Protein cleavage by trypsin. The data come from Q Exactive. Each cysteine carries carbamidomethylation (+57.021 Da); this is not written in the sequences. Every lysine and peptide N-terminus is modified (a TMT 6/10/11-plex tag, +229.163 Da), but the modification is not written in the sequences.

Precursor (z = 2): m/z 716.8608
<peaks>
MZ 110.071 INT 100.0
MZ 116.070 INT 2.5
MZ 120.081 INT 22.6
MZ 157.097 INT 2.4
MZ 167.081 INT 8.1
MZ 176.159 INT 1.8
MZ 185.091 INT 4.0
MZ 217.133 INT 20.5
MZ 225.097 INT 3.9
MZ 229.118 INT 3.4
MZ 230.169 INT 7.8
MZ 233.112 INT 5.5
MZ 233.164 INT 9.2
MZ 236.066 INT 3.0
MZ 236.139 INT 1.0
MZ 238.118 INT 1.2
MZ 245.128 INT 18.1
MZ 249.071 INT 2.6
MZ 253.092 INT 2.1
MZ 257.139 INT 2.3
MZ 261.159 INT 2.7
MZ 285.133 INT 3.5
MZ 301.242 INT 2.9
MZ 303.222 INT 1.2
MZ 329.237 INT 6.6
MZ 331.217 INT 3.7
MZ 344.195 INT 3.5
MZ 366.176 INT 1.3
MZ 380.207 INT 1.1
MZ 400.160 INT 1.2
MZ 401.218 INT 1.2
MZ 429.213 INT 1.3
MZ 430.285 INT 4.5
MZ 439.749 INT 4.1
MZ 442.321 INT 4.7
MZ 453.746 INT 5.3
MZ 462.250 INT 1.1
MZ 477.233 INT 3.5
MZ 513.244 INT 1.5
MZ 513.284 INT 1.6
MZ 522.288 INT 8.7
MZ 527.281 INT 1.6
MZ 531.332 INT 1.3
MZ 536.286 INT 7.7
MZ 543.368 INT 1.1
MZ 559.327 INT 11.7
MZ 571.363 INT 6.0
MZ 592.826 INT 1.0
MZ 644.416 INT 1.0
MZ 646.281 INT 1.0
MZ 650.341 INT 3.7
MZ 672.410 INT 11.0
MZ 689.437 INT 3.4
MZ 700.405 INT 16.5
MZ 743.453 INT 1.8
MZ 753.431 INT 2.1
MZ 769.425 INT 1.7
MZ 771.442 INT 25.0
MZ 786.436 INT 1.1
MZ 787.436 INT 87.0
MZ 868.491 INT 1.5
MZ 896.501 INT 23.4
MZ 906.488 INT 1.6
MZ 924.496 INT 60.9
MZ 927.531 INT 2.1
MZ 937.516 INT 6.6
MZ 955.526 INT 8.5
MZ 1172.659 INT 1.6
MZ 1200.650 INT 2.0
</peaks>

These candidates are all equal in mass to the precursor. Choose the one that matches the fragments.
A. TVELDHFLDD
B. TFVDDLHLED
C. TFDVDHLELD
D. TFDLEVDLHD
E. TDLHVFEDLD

Result: A, TVELDHFLDD. Matches (b and y ions) = 11 for A, 2 for B, 2 for C, 2 for D and 4 for E.

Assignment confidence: very strong
Fragment matches: 249.071 is y_2 | 646.281 is y_5 | 331.217 is b_1 | 430.285 is b_2 | 559.327 is b_3 | 672.410 is b_4 | 787.436 is b_5 | 924.496 is b_6 | 536.286 is b_7++ | 592.826 is b_8++ | 650.341 is b_9++ | 769.425 is b_5-H2O | 906.488 is b_6-H2O | 453.746 is b_6-H2O++ | 527.281 is b_7-H2O++ | 303.222 is a_1 | 531.332 is a_3 | 644.416 is a_4 | 896.501 is a_6 | 225.097 is int. DH-CO | 229.118 is int. VE | 233.164 is int. FL-CO | 253.092 is int. DH | 257.139 is int. HF-CO | 261.159 is int. FL | 285.133 is int. HF | 366.176 is int. LDH | 400.160 is int. DHF | 513.244 is int. LDHF | 110.071 is imm H | 120.081 is imm F | 230.169 is intact tag